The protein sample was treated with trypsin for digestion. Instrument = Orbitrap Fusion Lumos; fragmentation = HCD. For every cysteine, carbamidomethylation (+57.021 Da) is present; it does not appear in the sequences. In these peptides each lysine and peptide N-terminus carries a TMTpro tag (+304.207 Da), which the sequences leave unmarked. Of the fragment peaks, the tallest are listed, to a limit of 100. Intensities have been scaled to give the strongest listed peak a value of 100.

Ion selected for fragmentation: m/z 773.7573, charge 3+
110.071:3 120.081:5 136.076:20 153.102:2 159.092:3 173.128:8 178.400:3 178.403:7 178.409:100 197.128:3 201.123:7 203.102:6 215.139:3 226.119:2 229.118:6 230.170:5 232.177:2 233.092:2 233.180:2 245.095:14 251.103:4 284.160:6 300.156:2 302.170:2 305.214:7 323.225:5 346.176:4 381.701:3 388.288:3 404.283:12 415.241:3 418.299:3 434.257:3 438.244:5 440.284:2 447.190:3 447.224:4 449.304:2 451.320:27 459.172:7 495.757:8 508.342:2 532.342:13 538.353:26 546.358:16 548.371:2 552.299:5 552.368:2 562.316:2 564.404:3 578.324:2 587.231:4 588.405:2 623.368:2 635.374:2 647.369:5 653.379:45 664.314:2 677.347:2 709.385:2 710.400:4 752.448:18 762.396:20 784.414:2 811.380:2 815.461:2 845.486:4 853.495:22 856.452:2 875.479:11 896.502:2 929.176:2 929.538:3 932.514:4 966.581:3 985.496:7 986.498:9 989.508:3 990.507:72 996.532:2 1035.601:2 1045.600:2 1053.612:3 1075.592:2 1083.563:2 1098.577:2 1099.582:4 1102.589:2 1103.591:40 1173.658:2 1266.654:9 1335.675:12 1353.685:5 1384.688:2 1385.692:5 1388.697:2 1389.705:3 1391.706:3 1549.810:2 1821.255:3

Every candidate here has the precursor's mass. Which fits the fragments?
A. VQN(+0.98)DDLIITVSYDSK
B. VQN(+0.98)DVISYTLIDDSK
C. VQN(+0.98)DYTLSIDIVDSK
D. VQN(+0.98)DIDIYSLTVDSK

D fits best. Match counts for b and y ions: 10 for A, 7 for B, 8 for C and 16 for D.

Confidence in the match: confident
Fragment assignments: immonium Y = 136.076, int SL-CO = 173.128, int LT-H2O = 197.128, int SL = 201.123, int LT = 215.139, int DI = 229.118, int YS-H2O = 233.092, int YS = 251.103, int SLT-H2O = 284.160, int SLT = 302.170, cleaved tag = 305.214, b1 = 404.283, y1 = 451.320, int N(+0.98)DID = 459.172, b2 = 532.342, y2 = 538.353, y3-H2O = 635.374, b3 = 647.369, y3 = 653.379, y4 = 752.448, b4 = 762.396, y5 = 853.495, b5 = 875.479, y6 = 966.581, b6 = 990.507, y7-H2O = 1035.601, y7 = 1053.612, a7 = 1075.592, b7 = 1103.591, b8 = 1266.654, b9-H2O = 1335.675, b9 = 1353.685, b11-H2O = 1549.810